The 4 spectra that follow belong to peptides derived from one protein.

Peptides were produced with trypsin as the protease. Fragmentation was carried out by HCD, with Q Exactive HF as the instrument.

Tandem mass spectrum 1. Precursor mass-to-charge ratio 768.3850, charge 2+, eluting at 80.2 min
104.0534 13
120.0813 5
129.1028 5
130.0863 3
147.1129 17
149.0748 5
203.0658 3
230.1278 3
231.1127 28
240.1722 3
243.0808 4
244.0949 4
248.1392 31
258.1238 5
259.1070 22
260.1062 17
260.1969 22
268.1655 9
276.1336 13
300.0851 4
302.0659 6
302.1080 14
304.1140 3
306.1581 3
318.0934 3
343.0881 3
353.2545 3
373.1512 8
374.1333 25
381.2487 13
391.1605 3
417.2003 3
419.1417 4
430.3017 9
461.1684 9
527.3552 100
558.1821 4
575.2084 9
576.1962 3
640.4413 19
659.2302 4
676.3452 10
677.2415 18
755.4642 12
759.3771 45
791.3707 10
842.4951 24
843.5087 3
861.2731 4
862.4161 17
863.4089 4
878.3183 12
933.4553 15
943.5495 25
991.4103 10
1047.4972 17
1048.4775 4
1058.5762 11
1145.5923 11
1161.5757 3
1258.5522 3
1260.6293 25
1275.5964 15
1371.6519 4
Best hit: QFDSDTSDIPGIIK
ID confidence: firm, 99%
Marked peaks: immonium F (120.0813), y1-H2O (129.1028), y1-NH3 (130.0863), y1 (147.1129), internal-DS (203.0658), a2 (248.1392), b2-H2O (258.1238), b2-NH3 (259.1070), y2 (260.1969), internal-IPG (268.1655), b2 (276.1336), internal-SDT (304.1140), internal-DSD (318.0934), b3-H2O (373.1512), b3-NH3 (374.1333), internal-IPGI (381.2487), b3 (391.1605), internal-TSDI (417.2003), internal-DSDT (419.1417), y4 (430.3017), b4-NH3 (461.1684), y5 (527.3552), b5-H2O (575.2084), b5-NH3 (576.1962), y6 (640.4413), b6-NH3 (677.2415), y7 (755.4642), prec-H2O++ (759.3771), y8 (842.4951), b8-H2O (878.3183), y9 (943.5495), b9-H2O (991.4103), y10 (1058.5762), y11 (1145.5923), b12-H2O (1258.5522), y12 (1260.6293), b13-H2O (1371.6519)

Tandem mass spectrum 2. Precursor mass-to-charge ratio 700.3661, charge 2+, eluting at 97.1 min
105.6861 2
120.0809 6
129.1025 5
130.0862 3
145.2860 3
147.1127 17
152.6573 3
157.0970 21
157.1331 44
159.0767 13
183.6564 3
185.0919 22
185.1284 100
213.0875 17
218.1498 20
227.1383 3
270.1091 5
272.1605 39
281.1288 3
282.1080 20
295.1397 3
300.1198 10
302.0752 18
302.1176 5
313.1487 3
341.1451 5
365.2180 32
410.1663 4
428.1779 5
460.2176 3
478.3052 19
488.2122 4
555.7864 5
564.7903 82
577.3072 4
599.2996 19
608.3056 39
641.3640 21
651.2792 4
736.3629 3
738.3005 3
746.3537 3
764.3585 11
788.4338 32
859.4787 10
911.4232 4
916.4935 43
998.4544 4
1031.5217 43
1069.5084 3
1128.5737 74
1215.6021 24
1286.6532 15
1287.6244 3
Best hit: IASPDGAFYIFAK
ID confidence: firm, 99%
Marked peaks: immonium F (120.0809), y1-H2O (129.1025), y1-NH3 (130.0862), y1 (147.1127), internal-SP-CO (157.0970), a2 (157.1331), internal-AS (159.0767), internal-SP (185.0919), b2 (185.1284), internal-PD (213.0875), y2 (218.1498), internal-PDG (270.1091), b3 (272.1605), internal-SPD-H2O (282.1080), internal-SPD (300.1198), internal-PDGA (341.1451), y3 (365.2180), y4 (478.3052), internal-PDGAF (488.2122), y10-H2O++ (555.7864), y10++ (564.7903), y11-H2O++ (599.2996), y11++ (608.3056), y5 (641.3640), internal-PDGAFY (651.2792), y6 (788.4338), y7 (859.4787), y8 (916.4935), y9 (1031.5217), y10 (1128.5737), y11 (1215.6021), y12 (1286.6532)

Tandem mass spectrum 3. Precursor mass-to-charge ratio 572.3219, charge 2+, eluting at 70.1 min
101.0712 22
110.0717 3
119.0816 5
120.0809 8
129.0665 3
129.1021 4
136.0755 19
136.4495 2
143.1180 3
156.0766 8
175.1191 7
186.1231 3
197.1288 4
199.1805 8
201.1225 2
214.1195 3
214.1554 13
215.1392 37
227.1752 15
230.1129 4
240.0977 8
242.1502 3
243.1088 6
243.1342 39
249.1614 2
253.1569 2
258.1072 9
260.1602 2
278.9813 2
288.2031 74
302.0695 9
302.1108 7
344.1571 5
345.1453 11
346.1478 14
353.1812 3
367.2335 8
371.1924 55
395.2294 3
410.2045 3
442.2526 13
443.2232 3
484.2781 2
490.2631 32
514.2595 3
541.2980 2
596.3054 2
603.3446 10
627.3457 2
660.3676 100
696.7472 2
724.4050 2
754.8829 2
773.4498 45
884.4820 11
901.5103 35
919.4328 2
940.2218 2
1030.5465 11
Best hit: IEQIGISDIR
ID confidence: firm, 99%
Marked peaks: immonium Q (101.0712), y1 (175.1191), internal-IS (201.1225), internal-QI-CO (214.1554), a2 (215.1392), internal-EQ-H2O (240.0977), internal-QI (242.1502), b2 (243.1342), internal-EQ (258.1072), y2 (288.2031), b3-H2O (353.1812), b3 (371.1924), y8-H2O++ (442.2526), b4 (484.2781), y4 (490.2631), b5 (541.2980), y5 (603.3446), y6 (660.3676), y7 (773.4498), y8-NH3 (884.4820), y8 (901.5103), y9 (1030.5465)
Probably mixed in: TQNVVMGDKLIAVTSH, charge 3, m/z 571.64; its peaks: y1 (156.0766), b2 (230.1129), y2 (243.1088), b3 (344.1571), b4 (443.2232), y5 (514.2595), y6 (627.3457)

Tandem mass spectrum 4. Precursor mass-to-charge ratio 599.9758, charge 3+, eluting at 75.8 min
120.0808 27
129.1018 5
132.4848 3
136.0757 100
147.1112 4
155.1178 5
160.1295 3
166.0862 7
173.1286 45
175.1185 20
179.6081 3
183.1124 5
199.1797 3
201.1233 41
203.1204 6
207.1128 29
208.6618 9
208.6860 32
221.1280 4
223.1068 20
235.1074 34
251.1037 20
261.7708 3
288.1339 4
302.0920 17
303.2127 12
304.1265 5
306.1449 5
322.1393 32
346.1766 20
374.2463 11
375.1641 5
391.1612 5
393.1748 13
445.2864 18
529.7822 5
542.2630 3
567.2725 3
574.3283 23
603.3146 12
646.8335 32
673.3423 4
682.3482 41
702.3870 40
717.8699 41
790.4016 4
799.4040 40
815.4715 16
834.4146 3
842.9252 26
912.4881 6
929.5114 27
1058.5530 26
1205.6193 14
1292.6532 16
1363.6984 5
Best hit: ISYAASFENLQEAAKR
ID confidence: firm, 99%
Marked peaks: immonium F (120.0808), immonium Y (136.0757), a2 (173.1286), y1 (175.1185), b2-H2O (183.1124), b2 (201.1233), internal-YA-CO (207.1128), internal-SY-CO (223.1068), internal-YA (235.1074), internal-SY (251.1037), y2 (303.2127), internal-SYA-H2O (304.1265), internal-YAA (306.1449), internal-SYA (322.1393), b3-H2O (346.1766), y3 (374.2463), internal-FEN (391.1612), internal-SYAA (393.1748), y4 (445.2864), y9++ (529.7822), y5 (574.3283), y10++ (603.3146), y11++ (646.8335), y12-H2O++ (673.3423), y12++ (682.3482), y6 (702.3870), y13++ (717.8699), y14-H2O++ (790.4016), y14++ (799.4040), y7 (815.4715), y15++ (842.9252), y8-NH3 (912.4881), y8 (929.5114), y9 (1058.5530), y10 (1205.6193), y11 (1292.6532), y12 (1363.6984)

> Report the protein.
Aminotransferase (BSQ49_04260, A0A3S6QNF0, Liquorilactobacillus hordei).

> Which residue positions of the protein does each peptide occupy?
IEQIGISDIR (10-19), QFDSDTSDIPGIIK (20-33), IASPDGAFYIFAK (312-324), ISYAASFENLQEAAKR (364-379).

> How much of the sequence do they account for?
covered=53; length=388 residues; coverage=14%